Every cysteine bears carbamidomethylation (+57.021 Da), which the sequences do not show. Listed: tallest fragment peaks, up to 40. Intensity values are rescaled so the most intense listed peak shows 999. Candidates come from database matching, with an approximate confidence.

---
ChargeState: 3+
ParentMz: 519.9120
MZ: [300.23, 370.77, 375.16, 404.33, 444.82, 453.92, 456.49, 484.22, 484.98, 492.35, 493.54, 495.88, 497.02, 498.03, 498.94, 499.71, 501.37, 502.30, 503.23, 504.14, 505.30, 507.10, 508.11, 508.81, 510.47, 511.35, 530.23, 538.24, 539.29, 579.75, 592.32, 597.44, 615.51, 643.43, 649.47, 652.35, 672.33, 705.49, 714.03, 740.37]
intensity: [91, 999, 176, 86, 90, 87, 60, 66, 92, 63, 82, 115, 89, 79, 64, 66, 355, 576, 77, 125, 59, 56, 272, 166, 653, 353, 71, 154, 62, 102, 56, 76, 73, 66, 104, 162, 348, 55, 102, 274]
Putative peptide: MEKEETSANYTVR
How sure: very strong
Chemical formula: C64H104N18O25S
Theoretical neutral mass: 1556.7141 Da
Error: +0.1 ppm
Precursor neutral mass: 1556.714 Da
Order taken from the database: K3-A8, T11-R13
Annotated peaks:
375.16,y3
444.82,b8-H2O++
453.92,b8++
510.47,b9++
538.24,y4
539.29,y4 isotope
592.32,b10++
649.47,y11++
652.35,y5
714.03,y12++

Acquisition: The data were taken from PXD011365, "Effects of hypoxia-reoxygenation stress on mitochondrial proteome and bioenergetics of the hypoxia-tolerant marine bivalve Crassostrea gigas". The biological material was derived from Magallana gigas. The study asks how hypoxia-reoxygenation stress changes mitochondrial function and the mitochondrial proteome and phosphoproteome of the hypoxia-tolerant Pacific oyster. Gill mitochondria from oysters exposed to normoxia (control), 24 h hypoxia, or hypoxia followed by 1 h reoxygenation were analysed. Total mitochondrial proteome (n=3 per condition) and phosphoprotein-enriched fractions (n=5 per condition) were measured. Experimental condition: material: gill mitochondria; extract: phosphoprotein-enriched mitochondrial proteins. Protease for the digest: trypsin. Fragment tolerance: 0.5 m/z.